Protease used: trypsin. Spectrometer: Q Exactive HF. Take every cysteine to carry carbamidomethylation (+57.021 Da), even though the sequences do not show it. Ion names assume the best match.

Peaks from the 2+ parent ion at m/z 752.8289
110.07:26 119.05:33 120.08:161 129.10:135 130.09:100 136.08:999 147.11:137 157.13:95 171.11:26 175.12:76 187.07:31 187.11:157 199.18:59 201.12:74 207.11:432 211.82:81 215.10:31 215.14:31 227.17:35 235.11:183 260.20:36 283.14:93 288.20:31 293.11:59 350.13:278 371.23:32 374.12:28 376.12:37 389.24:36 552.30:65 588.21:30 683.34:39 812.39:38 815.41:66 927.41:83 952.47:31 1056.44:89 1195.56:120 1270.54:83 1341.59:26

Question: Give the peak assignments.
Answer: 147.11 [y1 +K] | 260.20 [y2 +L] | 389.24 [y3 +E] | 552.30 [y4 +Y] | 683.34 [y5 +M] | 812.39 [y6 +E] | 927.41 [y7 +D] | 1056.44 [y8 +E] | 1270.54 [y10 +DV] | 1341.59 [y11 +A] | 235.11 [b2 +YA] | 350.13 [b3 +D] | 129.10 [y1-H2O] | 130.09 [y1-NH3] | 371.23 [y3-H2O] | 207.11 [a2] | 187.07 [internal-AD] | 187.11 [internal-DV-CO] | 215.10 [internal-DV] | 293.11 [internal-YE] | 374.12 [internal-EDE] | 376.12 [internal-DEM] | 136.08 [imm. Y]

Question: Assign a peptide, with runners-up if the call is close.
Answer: YADVEDEMYELK [99%]

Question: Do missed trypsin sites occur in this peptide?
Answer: Missed sites: 0.